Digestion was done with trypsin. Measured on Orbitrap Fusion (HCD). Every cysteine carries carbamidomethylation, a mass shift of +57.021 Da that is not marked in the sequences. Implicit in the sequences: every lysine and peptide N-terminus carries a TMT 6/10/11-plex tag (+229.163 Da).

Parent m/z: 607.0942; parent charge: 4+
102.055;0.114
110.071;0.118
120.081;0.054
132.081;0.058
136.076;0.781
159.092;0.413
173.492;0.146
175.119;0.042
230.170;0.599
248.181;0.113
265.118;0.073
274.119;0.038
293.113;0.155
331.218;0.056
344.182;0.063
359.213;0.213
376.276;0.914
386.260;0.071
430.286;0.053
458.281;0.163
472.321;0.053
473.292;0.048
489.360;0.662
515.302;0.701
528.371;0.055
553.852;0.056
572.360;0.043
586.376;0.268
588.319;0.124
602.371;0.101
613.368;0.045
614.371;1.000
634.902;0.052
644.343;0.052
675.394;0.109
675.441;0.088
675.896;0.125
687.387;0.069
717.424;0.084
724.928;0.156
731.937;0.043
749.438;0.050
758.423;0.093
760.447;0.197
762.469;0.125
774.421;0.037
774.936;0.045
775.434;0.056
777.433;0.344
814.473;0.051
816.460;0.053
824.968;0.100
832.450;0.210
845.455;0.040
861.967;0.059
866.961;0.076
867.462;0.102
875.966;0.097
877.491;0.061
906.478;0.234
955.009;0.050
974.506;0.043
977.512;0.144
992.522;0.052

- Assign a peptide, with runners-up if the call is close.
  EVGVYEAVKDDSWLK
Confidence: 0.99
Close rivals: none

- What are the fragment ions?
  376.276 -> y1 | 489.360 -> y2 | 675.441 -> y3 | 762.469 -> y4 | 877.491 -> y5 | 992.522 -> y6 | 675.394 -> y7 2+ | 724.928 -> y8 2+ | 760.447 -> y9 2+ | 824.968 -> y10 2+ | 359.213 -> b1 | 458.281 -> b2 | 515.302 -> b3 | 614.371 -> b4 | 777.433 -> b5 | 906.478 -> b6 | 977.512 -> b7 | 717.424 -> b9 2+ | 774.936 -> b10 2+ | 832.450 -> b11 2+ | 875.966 -> b12 2+ | 974.506 -> y6-H2O | 816.460 -> y10-NH3 2+ | 866.961 -> b12-H2O 2+ | 331.218 -> a1 | 430.286 -> a2 | 586.376 -> a4 | 749.438 -> a5 | 265.118 -> YE-CO internal | 274.119 -> SW internal | 293.113 -> YE internal | 473.292 -> KD internal | 528.371 -> AVK internal | 572.360 -> VKD internal | 588.319 -> KDD internal | 687.387 -> VKDD internal | 102.055 -> E immonium | 136.076 -> Y immonium | 159.092 -> W immonium | 230.170 -> cleaved tag | 675.896 -> y7 2+ M+1 | 775.434 -> b10 2+ M+1 | 867.462 -> b12-H2O 2+ M+1

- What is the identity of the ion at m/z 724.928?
  You are looking at y8 2+ at m/z 724.928, which corresponds to the last 8 residues (VKDDSWLK), charge 2+.

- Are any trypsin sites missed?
  1 missed: after K9.

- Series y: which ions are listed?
  y1, y2, y3, y4, y5, y6, y7, y8, y9 and y10.

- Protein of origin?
  Malate dehydrogenase, cytoplasmic (MDH1, P11708), residues 206 to 220; it is shared, with other genes numbering 9.